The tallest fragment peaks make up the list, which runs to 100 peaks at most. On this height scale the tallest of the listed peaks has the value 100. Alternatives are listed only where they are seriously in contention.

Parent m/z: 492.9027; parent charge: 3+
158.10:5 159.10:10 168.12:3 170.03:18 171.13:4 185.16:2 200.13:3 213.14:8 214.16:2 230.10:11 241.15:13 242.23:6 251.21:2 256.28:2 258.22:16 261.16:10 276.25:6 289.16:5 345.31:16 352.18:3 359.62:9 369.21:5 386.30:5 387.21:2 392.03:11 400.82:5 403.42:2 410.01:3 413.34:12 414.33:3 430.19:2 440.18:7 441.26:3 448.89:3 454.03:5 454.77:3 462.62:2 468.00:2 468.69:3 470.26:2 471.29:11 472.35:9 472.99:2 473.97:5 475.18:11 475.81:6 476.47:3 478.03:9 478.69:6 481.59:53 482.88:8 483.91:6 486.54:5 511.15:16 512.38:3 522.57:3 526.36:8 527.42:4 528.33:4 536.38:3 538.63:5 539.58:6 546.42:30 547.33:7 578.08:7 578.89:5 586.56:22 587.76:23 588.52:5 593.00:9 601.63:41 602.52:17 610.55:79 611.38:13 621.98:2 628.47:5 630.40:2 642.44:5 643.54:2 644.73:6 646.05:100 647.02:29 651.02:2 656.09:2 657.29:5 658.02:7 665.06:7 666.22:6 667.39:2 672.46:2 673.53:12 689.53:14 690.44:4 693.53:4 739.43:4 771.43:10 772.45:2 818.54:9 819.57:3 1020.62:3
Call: WAQAAMEYLHEK
How sure: almost certain, 99%
Modified residues: none
Calculated monoisotopic mass: 1475.6867 Da
Error: -0.3 ppm
Share of listed intensity explained: 43%
Backbone bonds with an ion: 10 of 11
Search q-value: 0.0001
Protein: Uncharacterized protein (Tb10.389.1710, Q389D7)
Protein positions: 37-48
Taxon: Trypanosoma brucei
Assignments: 159.10 immonium W, 230.10 a2+, 258.22 b2+, 276.25 y2+, 345.31 y5++, 386.30 b3+, 413.34 y3+, 414.33 y3+ iso1, 475.18 y7++, 511.15 y8++, 526.36 y4+, 527.42 y4+ iso1, 546.42 y9++, 601.63 b10++, 610.55 y10++, 646.05 y11++, 689.53 y5+, 690.44 y5+ iso1, 818.54 y6+, 819.57 y6+ iso1, 1020.62 y8+

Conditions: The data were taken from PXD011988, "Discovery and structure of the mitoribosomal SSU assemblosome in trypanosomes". Species sampled: Trypanosoma brucei brucei TREU927. Sample conditions: strain: TREU927; material: affinity-purified mitoribosomal small subunit assembly intermediate. Protein cleavage by trypsin. MS/MS acquired on LTQ Orbitrap Elite. Fragment m/z values are accurate only to about 0.5.